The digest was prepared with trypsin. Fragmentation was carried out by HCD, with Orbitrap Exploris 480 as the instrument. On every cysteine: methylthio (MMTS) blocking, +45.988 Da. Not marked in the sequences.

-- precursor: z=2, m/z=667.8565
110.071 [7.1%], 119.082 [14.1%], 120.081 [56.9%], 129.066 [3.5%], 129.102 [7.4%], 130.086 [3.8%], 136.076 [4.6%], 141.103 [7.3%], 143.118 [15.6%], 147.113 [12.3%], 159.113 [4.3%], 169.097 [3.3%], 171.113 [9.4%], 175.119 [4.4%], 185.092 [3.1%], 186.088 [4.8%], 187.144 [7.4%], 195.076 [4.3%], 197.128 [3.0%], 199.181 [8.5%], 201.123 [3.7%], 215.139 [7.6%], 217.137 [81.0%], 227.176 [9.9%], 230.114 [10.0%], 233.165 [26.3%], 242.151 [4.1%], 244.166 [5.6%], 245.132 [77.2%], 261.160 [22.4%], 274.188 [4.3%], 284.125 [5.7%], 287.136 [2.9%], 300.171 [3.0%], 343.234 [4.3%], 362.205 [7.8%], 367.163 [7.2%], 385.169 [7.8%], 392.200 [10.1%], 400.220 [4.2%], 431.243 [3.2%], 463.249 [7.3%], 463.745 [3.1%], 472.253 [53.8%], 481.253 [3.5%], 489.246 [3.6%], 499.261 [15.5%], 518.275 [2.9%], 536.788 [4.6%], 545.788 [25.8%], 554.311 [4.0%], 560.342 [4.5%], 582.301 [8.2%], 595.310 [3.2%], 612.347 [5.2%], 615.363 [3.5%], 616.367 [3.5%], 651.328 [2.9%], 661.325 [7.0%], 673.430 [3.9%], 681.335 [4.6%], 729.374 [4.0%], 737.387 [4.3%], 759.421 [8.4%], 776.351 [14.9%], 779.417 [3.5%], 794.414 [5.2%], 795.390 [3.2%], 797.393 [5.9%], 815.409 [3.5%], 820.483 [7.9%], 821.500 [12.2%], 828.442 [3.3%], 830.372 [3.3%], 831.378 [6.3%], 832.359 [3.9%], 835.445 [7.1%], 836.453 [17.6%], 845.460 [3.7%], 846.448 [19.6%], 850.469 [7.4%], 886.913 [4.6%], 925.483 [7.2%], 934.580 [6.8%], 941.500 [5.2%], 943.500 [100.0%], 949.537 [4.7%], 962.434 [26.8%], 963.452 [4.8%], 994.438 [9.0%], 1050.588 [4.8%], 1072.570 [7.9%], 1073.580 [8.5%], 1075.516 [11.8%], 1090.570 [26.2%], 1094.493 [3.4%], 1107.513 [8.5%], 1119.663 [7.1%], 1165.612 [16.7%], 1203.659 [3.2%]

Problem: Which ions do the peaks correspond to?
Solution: imm. F 120.081, y1-H2O 129.102, y1-NH3 130.086, y1 147.113, a2 217.137, int(LF-CO) 233.165, b2 245.132, int(LF) 261.160, b3 392.200, y8-H2O++ 463.249, y8-NH3++ 463.745, y8++ 472.253, b4 489.246, y9-H2O++ 536.788, y9++ 545.788, b6-NH3 729.374, y7-H2O 828.442, y7 846.448, y8-H2O 925.483, y8 943.500, y9-H2O 1072.570, b9 1073.580, y9 1090.570, y10 1203.659

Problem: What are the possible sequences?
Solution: {"MLFPEKLDVDK": "very strong"}

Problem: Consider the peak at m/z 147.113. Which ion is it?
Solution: m/z 147.113 is assigned as y1, that is, the last residue (K), charge 1+.

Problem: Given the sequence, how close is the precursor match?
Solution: Calculated m/z 667.8549 implies an error of +2.5 ppm.